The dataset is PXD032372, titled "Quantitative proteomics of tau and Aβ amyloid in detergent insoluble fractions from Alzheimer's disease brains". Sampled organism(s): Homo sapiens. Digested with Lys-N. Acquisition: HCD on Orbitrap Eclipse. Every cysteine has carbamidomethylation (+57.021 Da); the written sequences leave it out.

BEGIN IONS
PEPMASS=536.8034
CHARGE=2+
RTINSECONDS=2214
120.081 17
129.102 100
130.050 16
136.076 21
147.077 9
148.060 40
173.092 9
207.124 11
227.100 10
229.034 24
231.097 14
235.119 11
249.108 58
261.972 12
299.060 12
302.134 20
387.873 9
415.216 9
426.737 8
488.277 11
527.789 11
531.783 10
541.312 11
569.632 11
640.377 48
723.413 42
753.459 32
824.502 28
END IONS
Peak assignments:
148.060	y1 +E
249.108	y2 +T
541.312	b6
640.377	b7 +V
753.459	b8 +L
824.502	b9 +A
130.050	y1-H2O
231.097	y2-H2O
302.134	y3-H2O
415.216	y4-H2O
527.789	precursor-H2O^2
173.092	internal AT
Leading candidate: KAANGVVLATE
Confidence: 0.99
Modified residues: none
Chemical formula: C46H81N13O16
Calculated mass: 1071.5924 Da
Mass error: -0.2 ppm
Matched intensity: 48%
Backbone bonds with an ion: 5 of 10
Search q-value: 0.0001
Protein: Proteasome subunit alpha type-2 (PSMA2, P25787)
Residues: 39-49
Protein's organism: Homo sapiens
Stretches of unproven order: K1-V6